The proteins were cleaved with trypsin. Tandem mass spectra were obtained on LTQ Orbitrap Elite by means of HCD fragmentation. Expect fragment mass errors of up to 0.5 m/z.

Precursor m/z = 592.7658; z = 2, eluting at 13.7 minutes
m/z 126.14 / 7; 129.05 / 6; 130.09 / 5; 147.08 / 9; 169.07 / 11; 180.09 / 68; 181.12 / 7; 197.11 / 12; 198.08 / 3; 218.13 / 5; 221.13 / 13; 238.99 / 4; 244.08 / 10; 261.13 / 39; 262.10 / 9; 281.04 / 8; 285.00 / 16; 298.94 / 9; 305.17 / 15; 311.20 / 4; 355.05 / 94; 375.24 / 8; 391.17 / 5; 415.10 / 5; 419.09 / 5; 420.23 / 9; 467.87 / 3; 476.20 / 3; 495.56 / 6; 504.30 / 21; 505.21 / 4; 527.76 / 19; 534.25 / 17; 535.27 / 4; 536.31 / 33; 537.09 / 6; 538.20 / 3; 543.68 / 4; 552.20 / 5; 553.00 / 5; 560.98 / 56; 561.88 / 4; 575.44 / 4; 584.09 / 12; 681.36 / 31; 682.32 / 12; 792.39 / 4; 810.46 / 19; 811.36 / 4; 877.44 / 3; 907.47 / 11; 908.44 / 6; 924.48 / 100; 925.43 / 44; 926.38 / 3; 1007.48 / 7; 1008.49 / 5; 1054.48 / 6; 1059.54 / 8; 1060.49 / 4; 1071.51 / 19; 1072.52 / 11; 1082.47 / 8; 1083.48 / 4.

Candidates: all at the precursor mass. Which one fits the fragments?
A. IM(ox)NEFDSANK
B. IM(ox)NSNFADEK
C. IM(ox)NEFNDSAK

C

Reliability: near certain, 99%
Fragment assignments:
* 147.08 = y1
* 218.13 = y2
* 261.13 = b2
* 305.17 = y3
* 375.24 = b3
* 420.23 = y4
* 476.20 = a4
* 504.30 = b4
* 505.21 = b4 M+1
* 534.25 = y5
* 535.27 = y5 M+1
* 536.31 = y9++
* 584.09 = prec-H2O++
* 681.36 = y6
* 682.32 = y6 M+1
* 792.39 = y7-H2O
* 810.46 = y7
* 811.36 = y7 M+1
* 907.47 = y8-NH3
* 908.44 = y8-NH3 M+1
* 924.48 = y8
* 925.43 = y8 M+1
* 1054.48 = y9-NH3
* 1071.51 = y9
* 1072.52 = y9 M+1